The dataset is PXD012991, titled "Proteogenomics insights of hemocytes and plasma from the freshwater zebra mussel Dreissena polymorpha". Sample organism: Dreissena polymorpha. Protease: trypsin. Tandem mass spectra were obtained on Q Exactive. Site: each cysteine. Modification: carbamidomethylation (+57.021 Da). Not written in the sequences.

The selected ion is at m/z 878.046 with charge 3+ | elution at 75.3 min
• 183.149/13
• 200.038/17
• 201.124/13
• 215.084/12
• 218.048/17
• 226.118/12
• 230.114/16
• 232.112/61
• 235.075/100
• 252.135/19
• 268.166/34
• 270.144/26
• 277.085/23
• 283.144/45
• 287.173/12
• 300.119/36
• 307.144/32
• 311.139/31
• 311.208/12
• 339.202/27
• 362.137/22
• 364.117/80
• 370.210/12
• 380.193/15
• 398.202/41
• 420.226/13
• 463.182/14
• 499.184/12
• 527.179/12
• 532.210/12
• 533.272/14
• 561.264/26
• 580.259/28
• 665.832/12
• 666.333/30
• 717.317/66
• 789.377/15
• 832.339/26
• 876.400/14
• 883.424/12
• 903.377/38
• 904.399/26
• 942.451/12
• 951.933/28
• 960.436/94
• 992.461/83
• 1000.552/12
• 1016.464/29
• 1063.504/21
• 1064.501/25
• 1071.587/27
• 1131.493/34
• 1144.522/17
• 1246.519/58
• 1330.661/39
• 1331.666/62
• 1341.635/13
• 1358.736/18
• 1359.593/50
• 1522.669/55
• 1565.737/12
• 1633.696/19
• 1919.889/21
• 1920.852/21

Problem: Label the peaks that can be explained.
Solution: 230.11 internal TQ | 235.08 b2 | 252.14 internal PAT-18 | 268.17 internal VPA | 270.14 internal PAT | 277.09 internal M[Oxidation]E | 300.12 b3-64 | 307.14 y2 | 364.12 b3 | 398.20 internal PATQ | 420.23 y3 | 463.18 b4-64 | 499.18 a4 | 527.18 b4 | 561.26 internal PATQY | 580.26 y4 | 717.32 y5 | 832.34 y6 | 876.40 y14^2 | 903.38 y7 | 951.93 y16-17^2 | 960.44 y16^2 | 1016.46 y8 | 1131.49 y9 | 1246.52 y10 | 1359.59 y11 | 1522.67 y12 | 1633.70 y13-17

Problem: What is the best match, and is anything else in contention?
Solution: SM[Oxidation]EYSVPATQYLDDLADHCLCK
ID confidence: 90%

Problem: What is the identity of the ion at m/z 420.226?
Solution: The peak at m/z 420.226 belongs to y3, i.e. the last 3 residues (LCK), charge 1+.